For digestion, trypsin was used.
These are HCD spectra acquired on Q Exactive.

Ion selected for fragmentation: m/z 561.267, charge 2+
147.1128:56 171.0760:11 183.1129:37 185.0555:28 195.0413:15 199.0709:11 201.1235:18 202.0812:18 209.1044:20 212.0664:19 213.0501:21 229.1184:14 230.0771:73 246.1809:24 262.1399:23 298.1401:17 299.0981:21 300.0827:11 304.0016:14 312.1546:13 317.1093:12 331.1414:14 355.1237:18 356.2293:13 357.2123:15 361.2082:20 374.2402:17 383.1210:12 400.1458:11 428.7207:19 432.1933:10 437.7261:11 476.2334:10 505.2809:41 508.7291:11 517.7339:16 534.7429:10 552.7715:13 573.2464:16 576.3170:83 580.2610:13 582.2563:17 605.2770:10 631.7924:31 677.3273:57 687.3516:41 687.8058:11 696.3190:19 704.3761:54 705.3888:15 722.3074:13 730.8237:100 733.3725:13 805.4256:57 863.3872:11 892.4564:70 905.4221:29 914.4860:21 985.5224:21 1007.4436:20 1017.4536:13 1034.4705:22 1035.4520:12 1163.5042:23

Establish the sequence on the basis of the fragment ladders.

Taking the precursor at m/z 561.267 with its charge of 2+, we get a neutral mass of 1120.519 Da.

y ladder from the C-terminus, baseline water + proton = 19.018:
y1 147.1128: +128.0950 = K
y2 246.1809: +99.0681 = V
y3 374.2402: +128.0593 = Q
y4 505.2809: +131.0407 = M
y5 576.3170: +71.0361 = A
y6 704.3761: +128.0591 = Q
y7 805.4256: +101.0495 = T
y8 892.4564: +87.0308 = S
Delta mass, final y ion to intact peptide (MH+): 229.07 = a gap, perhaps D + N

With a proton (1.007) as the starting point, the b ladder from the N-terminus reads:
b2 230.0771: +229.0698 = a gap, perhaps D + N
b3 317.1093: +87.0322 = S

Reading, N- to C-terminus: {229.0698}STQAMQVK (unresolved stretches are given as masses).

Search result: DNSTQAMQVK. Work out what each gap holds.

Gap 229.0698 -> DN (229.070)
Peptide mass: 1120.518 Da (calculated).

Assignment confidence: confident
Peak assignments: 576.3170 y5; 230.0771 b2; 892.4564 y8; 805.4256 y7; 147.1128 y1; 704.3761 y6; 505.2809 y4; 687.3516 y6-NH3; 246.1809 y2; 299.0981 b3-H2O; 213.0501 b2-NH3; 212.0664 b2-H2O; 202.0812 a2; 374.2402 y3; 357.2123 y3-NH3; 331.1414 int. QAM; 356.2293 y3-H2O; 317.1093 b3; 437.7261 y8-H2O²⁺; 400.1458 b4-H2O; 300.0827 b3-NH3; 432.1933 int. TQAM